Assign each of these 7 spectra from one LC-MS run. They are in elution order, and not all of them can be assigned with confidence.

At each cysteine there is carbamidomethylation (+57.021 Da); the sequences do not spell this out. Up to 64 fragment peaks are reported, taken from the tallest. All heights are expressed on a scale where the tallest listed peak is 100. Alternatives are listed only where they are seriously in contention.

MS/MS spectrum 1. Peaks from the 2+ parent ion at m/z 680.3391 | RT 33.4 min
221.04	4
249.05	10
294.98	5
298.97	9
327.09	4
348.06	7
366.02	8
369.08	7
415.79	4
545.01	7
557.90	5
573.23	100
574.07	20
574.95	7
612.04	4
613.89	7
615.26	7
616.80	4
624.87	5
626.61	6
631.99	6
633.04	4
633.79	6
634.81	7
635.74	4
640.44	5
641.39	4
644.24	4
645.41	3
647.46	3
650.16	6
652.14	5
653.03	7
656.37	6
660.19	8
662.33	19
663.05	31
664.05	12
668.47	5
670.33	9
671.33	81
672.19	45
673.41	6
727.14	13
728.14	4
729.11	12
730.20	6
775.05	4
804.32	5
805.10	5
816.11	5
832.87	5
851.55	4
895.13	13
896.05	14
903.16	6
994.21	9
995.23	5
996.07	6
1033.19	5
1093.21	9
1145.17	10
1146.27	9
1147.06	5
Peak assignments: no ion series assigned
Likeliest peptide: no reliable match

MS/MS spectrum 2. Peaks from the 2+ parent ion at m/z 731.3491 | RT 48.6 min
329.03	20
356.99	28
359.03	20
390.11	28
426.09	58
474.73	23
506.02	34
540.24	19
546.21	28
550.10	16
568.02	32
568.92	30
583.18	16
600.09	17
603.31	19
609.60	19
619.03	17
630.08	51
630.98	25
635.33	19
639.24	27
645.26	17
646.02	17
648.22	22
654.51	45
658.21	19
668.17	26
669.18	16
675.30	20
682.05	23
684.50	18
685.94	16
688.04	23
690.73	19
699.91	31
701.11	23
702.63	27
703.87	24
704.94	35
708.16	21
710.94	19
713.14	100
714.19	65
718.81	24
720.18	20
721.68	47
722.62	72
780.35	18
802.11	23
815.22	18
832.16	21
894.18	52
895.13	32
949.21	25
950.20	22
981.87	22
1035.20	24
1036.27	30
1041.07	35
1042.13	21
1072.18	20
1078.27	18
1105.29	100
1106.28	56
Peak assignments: {"630.08": "y5", "894.18": "y7", "1041.07": "y8", "568.02": "b5", "832.16": "b7", "550.10": "b5-H2O", "630.98": "y5 isotope", "895.13": "y7 isotope", "1042.13": "y8 isotope"}
Likeliest peptide: SGIYFYTPEQEK
Estimated confidence: 30%

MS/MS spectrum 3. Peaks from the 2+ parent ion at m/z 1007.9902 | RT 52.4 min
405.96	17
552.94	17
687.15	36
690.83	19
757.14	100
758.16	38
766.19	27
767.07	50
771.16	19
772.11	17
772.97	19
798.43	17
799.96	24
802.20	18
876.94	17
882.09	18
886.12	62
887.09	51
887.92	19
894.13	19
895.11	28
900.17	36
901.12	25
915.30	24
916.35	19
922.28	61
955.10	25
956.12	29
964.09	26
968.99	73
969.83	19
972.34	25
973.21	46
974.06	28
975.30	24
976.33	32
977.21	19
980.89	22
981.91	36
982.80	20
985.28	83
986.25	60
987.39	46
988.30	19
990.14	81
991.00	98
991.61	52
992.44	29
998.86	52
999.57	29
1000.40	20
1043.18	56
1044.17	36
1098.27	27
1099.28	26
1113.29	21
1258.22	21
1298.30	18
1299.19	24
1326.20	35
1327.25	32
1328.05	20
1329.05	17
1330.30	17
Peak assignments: {"757.14": "y8", "886.12": "y9", "985.28": "y10", "1098.27": "y11", "1298.30": "y13", "915.30": "y18++", "1258.22": "b12", "771.16": "b8-NH3", "900.17": "b9-NH3", "998.86": "precursor-H2O++", "758.16": "y8 isotope", "901.12": "b9-NH3 isotope", "986.25": "y10 isotope"}
Likeliest peptide: QGPGTFEAEIVEPAEAGGQK
Estimated confidence: 65%

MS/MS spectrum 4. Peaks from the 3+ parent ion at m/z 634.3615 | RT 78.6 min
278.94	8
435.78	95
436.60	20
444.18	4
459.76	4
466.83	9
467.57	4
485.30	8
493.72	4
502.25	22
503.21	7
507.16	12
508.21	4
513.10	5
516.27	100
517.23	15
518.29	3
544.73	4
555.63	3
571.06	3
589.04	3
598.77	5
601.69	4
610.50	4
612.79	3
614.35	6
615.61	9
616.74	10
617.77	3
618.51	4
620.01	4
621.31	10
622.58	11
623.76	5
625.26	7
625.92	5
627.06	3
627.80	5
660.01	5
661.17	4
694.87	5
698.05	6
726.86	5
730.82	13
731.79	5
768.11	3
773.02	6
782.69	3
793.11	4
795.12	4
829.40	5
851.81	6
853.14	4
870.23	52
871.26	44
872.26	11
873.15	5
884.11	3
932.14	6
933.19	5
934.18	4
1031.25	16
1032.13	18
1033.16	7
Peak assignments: {"513.10": "y5", "660.01": "y6", "870.23": "y8", "435.78": "y8++", "485.30": "y9++", "698.05": "b7", "932.14": "b9", "466.83": "b9++", "1031.25": "b10", "516.27": "b10++", "621.31": "b12++", "507.16": "b10-H2O++"}
Likeliest peptide: LGSHFGVSFVPLFPGLVK
Estimated confidence: 85%
Bonds covered: 5 of 17

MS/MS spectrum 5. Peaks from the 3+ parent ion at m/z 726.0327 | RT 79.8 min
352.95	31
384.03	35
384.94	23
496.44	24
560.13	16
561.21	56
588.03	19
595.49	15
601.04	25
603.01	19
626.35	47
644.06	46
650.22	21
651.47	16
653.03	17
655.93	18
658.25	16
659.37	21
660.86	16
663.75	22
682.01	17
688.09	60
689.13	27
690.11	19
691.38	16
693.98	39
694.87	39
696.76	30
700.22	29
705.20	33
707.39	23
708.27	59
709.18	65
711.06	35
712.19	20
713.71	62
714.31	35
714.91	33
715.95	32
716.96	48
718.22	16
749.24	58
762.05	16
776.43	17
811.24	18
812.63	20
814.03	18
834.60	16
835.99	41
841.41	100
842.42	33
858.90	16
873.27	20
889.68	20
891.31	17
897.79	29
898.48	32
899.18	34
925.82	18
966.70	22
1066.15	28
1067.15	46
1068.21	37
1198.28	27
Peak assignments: no ion series assigned
Likeliest peptide: unassigned

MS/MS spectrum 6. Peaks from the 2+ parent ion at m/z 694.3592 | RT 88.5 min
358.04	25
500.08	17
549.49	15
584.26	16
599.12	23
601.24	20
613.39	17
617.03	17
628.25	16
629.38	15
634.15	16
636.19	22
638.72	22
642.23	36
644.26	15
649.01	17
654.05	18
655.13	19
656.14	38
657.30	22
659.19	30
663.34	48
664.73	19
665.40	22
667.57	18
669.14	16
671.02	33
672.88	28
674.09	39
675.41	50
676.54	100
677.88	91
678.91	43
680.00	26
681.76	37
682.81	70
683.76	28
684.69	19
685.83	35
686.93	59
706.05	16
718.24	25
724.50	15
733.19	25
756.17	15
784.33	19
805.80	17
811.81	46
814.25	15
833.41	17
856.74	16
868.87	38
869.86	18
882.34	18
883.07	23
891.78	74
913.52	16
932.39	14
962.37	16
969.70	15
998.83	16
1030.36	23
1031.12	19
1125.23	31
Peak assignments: no ion series assigned
Likeliest peptide: unidentified

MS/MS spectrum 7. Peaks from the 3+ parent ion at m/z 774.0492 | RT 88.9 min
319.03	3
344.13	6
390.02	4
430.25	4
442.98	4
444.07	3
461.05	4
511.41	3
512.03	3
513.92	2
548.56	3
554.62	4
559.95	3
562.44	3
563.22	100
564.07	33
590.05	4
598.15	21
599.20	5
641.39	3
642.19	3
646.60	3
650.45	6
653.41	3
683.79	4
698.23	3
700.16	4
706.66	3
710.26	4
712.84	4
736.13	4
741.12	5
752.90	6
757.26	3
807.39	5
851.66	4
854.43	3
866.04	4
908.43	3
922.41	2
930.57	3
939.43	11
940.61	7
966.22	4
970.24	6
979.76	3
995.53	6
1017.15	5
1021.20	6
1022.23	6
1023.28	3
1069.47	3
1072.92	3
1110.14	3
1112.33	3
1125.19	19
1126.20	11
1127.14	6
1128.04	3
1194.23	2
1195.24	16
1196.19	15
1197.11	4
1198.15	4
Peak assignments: {"319.03": "y3", "390.02": "y4", "461.05": "y5", "559.95": "y6", "1125.19": "y11", "563.22": "y11++", "939.43": "y18++", "590.05": "b5", "1195.24": "b11", "598.15": "b11++", "1126.20": "y11 isotope", "1196.19": "b11 isotope"}
Likeliest peptide: [Acetyl]-MLGVFNSSM[Oxidation]VAPPEELVAAGSR
Estimated confidence: 85%
Bonds covered: 7 of 21

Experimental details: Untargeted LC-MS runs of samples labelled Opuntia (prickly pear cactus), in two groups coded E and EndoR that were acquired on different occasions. Proteolytic enzyme: trypsin. Peptide fragmentation: CID. Fragments were measured at unit resolution, so match them within 0.5 m/z.